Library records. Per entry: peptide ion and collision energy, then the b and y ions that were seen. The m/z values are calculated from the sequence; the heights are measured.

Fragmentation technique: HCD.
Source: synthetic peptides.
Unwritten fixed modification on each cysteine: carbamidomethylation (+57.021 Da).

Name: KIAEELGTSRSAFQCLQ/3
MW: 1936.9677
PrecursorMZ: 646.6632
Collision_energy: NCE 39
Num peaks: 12
147.08 100 y_1
242.19 8 b_2
260.16 20 y_2
313.22 4 b_3
442.27 2 b_4
543.30 5 b_10++
571.31 10 b_5
586.82 6 b_11++
622.34 16 b_12++
684.39 2 b_6
695.87 8 b_13++
759.90 9 b_14++

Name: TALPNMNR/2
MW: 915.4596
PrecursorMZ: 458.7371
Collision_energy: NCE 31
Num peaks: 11
173.09 49 b_2
175.12 11 y_1
286.18 3 b_3
289.16 2 y_2
316.15 33 y_5++
372.69 3 y_6++
420.20 5 y_3
534.25 14 y_4
631.30 100 y_5
744.38 14 y_6
815.42 2 y_7

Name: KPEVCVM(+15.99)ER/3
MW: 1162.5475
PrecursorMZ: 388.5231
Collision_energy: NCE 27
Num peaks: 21
175.12 17 y_1
226.10 3 y_3++
226.15 16 b_2
227.64 1 b_4++
275.64 5 y_4++
304.16 36 y_2
307.65 8 b_5++
355.20 23 b_3
355.65 6 y_5++
357.19 1 b_6++
405.19 1 y_6++
430.70 1 b_7++
451.20 100 y_3
454.27 67 b_4
518.23 2 y_8++
550.27 40 y_4
614.30 55 b_5
710.30 9 y_5
713.37 14 b_6
809.36 2 y_6
938.41 1 y_7